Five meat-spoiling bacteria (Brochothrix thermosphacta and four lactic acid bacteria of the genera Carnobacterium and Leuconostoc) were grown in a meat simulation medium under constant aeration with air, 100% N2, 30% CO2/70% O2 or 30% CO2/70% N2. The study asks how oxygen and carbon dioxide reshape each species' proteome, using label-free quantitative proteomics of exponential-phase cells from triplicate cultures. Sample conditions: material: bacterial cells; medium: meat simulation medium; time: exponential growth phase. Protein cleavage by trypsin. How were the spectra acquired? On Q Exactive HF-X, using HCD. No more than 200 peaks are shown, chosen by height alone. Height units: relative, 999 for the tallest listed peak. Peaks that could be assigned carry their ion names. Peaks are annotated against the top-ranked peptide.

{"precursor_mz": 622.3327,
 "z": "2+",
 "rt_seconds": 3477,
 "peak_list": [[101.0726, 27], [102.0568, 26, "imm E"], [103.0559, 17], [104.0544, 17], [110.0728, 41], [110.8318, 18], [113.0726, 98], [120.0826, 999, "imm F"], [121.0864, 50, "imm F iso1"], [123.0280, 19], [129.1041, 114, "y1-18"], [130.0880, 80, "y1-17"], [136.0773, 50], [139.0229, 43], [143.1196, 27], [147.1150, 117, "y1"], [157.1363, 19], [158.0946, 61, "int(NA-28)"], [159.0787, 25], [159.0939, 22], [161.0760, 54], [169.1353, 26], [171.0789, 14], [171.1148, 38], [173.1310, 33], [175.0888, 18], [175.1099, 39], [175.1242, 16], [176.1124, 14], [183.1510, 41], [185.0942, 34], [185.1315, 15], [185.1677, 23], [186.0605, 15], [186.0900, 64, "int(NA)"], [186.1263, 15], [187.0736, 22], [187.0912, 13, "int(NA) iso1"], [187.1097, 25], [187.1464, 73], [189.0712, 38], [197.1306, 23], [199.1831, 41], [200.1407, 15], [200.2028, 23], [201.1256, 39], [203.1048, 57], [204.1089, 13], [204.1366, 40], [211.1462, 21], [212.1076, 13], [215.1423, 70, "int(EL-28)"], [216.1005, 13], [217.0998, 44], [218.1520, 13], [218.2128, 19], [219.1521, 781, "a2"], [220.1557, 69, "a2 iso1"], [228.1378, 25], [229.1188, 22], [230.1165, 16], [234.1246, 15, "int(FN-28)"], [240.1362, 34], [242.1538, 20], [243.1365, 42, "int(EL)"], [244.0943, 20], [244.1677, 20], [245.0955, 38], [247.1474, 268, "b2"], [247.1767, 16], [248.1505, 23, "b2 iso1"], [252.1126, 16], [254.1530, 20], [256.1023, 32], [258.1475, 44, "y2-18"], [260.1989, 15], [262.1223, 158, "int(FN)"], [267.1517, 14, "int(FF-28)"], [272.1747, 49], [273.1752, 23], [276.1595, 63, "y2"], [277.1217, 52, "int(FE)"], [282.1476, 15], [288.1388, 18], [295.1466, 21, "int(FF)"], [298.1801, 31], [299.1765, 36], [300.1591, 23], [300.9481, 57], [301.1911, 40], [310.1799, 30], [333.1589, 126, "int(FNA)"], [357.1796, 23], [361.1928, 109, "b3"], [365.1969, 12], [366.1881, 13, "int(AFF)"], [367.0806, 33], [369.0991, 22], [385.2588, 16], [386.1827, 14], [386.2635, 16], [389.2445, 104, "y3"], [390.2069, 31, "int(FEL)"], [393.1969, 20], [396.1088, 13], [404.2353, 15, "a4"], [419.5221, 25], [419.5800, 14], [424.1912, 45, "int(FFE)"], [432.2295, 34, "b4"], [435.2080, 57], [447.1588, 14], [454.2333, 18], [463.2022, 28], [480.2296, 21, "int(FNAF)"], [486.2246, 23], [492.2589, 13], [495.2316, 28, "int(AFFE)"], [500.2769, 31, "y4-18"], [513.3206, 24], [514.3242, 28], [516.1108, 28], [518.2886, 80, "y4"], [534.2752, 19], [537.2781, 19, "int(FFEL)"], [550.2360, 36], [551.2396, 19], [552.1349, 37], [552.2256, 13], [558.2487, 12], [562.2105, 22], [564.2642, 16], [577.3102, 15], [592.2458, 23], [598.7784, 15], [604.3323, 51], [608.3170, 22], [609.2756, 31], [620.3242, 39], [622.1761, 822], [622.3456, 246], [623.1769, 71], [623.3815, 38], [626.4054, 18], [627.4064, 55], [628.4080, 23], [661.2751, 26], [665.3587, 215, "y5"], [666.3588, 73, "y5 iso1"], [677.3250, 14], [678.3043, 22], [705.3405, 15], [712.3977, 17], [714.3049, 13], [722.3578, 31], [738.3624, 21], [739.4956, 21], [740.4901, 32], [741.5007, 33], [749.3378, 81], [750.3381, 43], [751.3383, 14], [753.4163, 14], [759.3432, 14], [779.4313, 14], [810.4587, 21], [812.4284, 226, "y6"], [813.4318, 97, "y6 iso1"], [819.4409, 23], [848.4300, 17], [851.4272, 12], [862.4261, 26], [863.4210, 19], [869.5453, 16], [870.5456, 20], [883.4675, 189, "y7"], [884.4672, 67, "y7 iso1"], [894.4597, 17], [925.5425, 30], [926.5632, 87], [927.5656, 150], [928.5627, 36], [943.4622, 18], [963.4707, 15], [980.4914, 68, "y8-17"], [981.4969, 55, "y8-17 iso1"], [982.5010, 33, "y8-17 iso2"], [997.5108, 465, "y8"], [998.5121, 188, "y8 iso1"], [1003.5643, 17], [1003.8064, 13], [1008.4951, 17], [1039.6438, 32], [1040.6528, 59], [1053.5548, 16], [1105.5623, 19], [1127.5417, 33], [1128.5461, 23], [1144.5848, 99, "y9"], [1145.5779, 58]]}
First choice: VFNAFFELEK (confidence 0.99)
Formula: C61H86N12O16; Bond coverage: 9 of 9; Protein: Iron-containing alcohol dehydrogenase family protein (RAK27_03420, A0AAW9JQE3); Protein positions: 349-358; Order taken from the database: none
Likely interfering peptide: TTIGELLQIPR, charge 2, m/z 620.88; its peaks: b2 = 203.1048 | y2 = 272.1747 | y3 = 385.2588 | y4 = 513.3206 | y5 = 626.4054 | y6 = 739.4956